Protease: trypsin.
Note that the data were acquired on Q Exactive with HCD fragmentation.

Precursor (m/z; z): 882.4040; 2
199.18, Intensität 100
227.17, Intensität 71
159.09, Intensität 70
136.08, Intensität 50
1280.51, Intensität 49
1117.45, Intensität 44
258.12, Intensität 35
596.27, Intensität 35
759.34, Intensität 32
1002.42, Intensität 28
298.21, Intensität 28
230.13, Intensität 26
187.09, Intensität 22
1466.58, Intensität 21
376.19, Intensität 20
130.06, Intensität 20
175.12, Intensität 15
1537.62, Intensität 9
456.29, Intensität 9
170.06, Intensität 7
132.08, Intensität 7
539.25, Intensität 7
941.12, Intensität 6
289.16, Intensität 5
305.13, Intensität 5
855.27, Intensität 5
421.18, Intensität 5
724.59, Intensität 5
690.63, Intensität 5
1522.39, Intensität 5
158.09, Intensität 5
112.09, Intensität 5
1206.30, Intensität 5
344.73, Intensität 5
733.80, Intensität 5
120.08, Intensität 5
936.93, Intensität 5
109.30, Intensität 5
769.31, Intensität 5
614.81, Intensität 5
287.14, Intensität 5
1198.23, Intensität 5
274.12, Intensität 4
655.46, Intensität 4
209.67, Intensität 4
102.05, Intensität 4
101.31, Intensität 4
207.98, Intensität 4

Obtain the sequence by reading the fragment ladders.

The precursor has m/z 882.4040 and charge 2+, which gives a neutral mass of 1762.793 Da.

Here is the y series, read from the C-terminus and starting from water plus a proton (19.018):
y1 175.12: +156.10 = R
y2 289.16: +114.04 = N
y3 376.19: +87.03 = S
y4 539.25: +163.06 = Y
y5 596.27: +57.02 = G
y6 759.34: +163.07 = Y
y8 1002.42: +243.08 = possibly D + Q, or E + N
y9 1117.45: +115.03 = D
y10 1280.51: +163.06 = Y
y11 1466.58: +186.07 = W
y12 1537.62: +71.04 = A
MH+ minus the last y ion: 226.18 = a mass that would fit L/I + L/I

We read the b series from the N-terminus, starting from a proton (1.007):
b2 227.17: +226.16 = a mass that would fit L/I + L/I
b3 298.21: +71.04 = A

That gives [226.16 Da]AWYD[243.08 Da]YGYSNR; these steps do not settle the rest.

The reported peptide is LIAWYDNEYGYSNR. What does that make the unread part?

LI weighs 226.168, for the gap of 226.16.
NE weighs 243.086, for the gap of 243.08.
The peptide's calculated mass is 1762.795 Da.

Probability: 0.99
Peaks accounted for: 199.18 -> a2, 227.17 -> b2, 159.09 -> imm(W), 136.08 -> imm(Y), 1280.51 -> y10, 1117.45 -> y9, 258.12 -> internal AW, 596.27 -> y5, 759.34 -> y6, 1002.42 -> y8, 298.21 -> b3, 230.13 -> internal AW-CO, 1466.58 -> y11, 376.19 -> y3, 175.12 -> y1, 1537.62 -> y12, 539.25 -> y4, 289.16 -> y2, 421.18 -> internal AWY, 158.09 -> y1-NH3, 112.09 -> imm(R-NH3), 733.80 -> y11++, 769.31 -> y12++, 102.05 -> imm(E)